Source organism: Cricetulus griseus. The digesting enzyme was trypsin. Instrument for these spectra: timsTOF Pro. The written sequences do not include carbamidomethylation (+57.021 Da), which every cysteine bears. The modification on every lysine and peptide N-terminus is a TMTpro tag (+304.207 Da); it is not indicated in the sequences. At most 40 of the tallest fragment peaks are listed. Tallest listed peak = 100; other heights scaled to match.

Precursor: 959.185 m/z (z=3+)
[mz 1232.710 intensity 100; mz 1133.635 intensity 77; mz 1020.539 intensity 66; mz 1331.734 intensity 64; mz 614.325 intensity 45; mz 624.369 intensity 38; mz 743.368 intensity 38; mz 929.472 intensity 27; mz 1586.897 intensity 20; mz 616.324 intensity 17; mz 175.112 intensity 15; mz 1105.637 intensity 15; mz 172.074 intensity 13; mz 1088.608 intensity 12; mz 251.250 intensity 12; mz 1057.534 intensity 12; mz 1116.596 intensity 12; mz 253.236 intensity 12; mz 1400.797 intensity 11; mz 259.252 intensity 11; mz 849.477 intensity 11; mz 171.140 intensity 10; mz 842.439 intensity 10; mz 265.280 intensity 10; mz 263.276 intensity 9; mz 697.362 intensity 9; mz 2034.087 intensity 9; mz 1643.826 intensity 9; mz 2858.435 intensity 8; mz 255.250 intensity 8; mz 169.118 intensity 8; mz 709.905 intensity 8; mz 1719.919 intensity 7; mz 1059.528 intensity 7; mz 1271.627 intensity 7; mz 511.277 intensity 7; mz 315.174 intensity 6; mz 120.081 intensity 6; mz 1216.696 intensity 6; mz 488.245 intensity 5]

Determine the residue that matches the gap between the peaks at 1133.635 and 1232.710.
It works out to 99.075, which fits valine (V) (residue mass 99.068).

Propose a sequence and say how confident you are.
ATFPQNGLVVSSVDVQSVEPVDQR
Certainty: 90%
Could also be: none found

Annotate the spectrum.
imm(F) at 120.081, internal NG at 172.074, y5 at 614.325, b3 at 624.369, y6 at 743.368, y7 at 842.439, b5 at 849.477, y8 at 929.472, b7 at 1020.539, y9 at 1057.534, a8 at 1105.637, b8-NH3 at 1116.596, b8 at 1133.635, b9 at 1232.710, y11 at 1271.627, b11-H2O at 1400.797, b13-H2O at 1586.897, y15 at 1643.826, b14 at 1719.919, b17 at 2034.087

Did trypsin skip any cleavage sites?
No.

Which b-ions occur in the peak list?
b3, b5, b7, b8, b9, b14 and b17.

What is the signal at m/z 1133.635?
At m/z 1133.635 the ion is b8, which denotes the first 8 residues (ATFPQNGL), charge 1+.

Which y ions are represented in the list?
y5, y6, y7, y8, y9, y11 and y15.